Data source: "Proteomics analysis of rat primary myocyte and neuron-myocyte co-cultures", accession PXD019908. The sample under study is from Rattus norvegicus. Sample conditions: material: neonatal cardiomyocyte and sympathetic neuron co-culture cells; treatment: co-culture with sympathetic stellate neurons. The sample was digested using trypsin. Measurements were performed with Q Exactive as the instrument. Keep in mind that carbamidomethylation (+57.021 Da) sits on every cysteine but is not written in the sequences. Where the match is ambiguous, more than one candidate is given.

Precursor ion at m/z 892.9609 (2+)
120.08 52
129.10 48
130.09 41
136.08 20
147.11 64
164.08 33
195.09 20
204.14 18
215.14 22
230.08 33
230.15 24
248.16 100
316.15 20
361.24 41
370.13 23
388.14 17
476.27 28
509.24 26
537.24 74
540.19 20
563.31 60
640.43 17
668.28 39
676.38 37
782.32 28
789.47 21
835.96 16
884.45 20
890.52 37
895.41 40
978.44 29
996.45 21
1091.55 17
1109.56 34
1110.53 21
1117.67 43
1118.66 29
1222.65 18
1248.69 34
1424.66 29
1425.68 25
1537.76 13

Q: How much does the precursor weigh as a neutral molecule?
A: 1783.907 Da, obtained as 2 × (m/z − 1.00728).

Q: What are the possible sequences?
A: N[Deamidated]GGLGHMNITLLSDLTK
How sure: high, 98%

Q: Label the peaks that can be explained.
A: 248.16: y2, 537.24: b6, 147.11: y1, 563.31: y5, 129.10: y1-H2O, 130.09: y1-NH3, 361.24: y3, 895.41: b9, 668.28: b7, 890.52: y8, 676.38: y6, 1109.56: b11, 1248.69: y11, 230.08: b3, 1424.66: b14, 978.44: b10-H2O, 782.32: b8, 476.27: y4, 509.24: a6, 230.15: y2-H2O, 215.14: internal IT, 996.45: b10, 789.47: y7, 195.09: internal GH, 884.45: precursor-NH3^2, 316.15: internal LSD, 1091.55: b11-H2O, 1537.76: b15

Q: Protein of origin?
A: Thioredoxin-dependent peroxide reductase, mitochondrial (Prdx3, Q9Z0V6), residues 151 to 167.

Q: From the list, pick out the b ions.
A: b3, b6, b7, b8, b9, b10, b11, b14 and b15.

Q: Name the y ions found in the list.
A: y1, y2, y3, y4, y5, y6, y7, y8 and y11.

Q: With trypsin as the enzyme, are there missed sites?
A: None were missed.